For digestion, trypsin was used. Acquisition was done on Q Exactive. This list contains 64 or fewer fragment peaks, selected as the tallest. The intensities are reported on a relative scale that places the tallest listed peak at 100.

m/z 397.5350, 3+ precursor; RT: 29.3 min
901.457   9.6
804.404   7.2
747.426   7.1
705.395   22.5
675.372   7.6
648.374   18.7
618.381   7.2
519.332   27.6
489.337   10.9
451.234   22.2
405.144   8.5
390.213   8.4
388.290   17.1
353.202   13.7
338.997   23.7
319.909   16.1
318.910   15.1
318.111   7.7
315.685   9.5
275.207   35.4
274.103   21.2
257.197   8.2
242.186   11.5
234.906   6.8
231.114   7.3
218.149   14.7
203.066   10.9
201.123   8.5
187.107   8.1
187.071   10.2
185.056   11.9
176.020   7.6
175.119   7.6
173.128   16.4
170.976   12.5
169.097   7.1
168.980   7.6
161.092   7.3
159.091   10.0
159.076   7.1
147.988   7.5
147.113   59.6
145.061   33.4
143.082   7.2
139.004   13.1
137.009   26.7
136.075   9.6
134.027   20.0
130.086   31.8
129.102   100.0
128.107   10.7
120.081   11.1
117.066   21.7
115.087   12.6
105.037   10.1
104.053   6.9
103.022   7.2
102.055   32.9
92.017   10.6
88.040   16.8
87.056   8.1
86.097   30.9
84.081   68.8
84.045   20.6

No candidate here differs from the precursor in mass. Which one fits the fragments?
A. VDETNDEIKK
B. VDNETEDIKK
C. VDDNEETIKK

VDDNEETIKK, listed as C. b and y ions matched: 3 for A, 3 for B and 6 for C.

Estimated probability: 0.99
Ions assigned: 84.045 = imm E-18 | 84.081 = imm K-17 | 86.097 = imm L/I | 87.056 = imm N | 88.040 = imm D | 102.055 = imm E | 129.102 = y1-18 | 130.086 = y1-17 | 147.113 = y1 | 187.107 = a2 | 257.197 = y2-18 | 275.207 = y2 | 388.290 = y3 | 489.337 = y4 | 618.381 = y5 | 747.426 = y6